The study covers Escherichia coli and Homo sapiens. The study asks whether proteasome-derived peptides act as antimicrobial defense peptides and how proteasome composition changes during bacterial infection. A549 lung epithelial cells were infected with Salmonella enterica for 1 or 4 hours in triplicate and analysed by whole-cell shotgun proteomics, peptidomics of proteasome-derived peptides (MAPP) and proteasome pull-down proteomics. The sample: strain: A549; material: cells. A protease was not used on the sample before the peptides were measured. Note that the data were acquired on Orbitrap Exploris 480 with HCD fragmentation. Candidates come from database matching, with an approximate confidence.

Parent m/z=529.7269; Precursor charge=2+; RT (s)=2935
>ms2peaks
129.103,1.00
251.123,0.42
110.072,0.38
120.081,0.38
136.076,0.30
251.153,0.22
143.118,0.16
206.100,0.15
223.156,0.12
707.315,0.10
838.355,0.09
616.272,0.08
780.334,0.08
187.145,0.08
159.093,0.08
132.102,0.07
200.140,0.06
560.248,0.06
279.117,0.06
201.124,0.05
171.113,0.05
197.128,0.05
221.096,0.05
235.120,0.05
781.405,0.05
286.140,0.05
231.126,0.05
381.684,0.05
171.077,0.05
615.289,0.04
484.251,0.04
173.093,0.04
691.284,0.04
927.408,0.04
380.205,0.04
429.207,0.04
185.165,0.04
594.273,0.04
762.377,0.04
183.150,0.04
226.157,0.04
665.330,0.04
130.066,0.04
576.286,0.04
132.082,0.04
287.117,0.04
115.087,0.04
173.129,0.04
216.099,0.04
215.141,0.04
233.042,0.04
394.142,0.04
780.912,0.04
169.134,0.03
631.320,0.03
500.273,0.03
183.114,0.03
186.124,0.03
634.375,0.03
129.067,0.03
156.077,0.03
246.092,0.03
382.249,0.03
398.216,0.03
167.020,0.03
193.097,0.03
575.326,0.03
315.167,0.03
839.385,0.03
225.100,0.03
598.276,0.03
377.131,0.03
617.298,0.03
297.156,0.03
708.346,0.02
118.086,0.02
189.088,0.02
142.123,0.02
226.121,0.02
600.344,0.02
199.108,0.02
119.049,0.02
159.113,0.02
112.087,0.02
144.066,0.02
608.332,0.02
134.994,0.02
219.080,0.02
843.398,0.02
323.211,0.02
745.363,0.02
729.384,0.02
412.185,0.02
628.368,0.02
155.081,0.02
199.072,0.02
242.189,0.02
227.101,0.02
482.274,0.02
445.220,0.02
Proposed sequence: MFDAKNMMA (firm)
Monoisotopic mass: 1057.4395 Da; Error: -0.2 ppm; Backbone bonds with an ion: 6 of 8; Measured neutral mass: 1057.439 Da; Residues the ladder does not order: K5-N6, M8-A9
Fragment matches: 251.12 -> a2 | 120.08 -> F immonium | 707.32 -> b6 | 838.36 -> b7 | 780.33 -> y7 | 279.12 -> b2 | 221.10 -> y2 | 927.41 -> y8 | 429.21 -> internal-DAKN | 594.27 -> y5 | 394.14 -> b3 | 315.17 -> internal-DAK | 377.13 -> internal-NMM | 445.22 -> internal-AKNM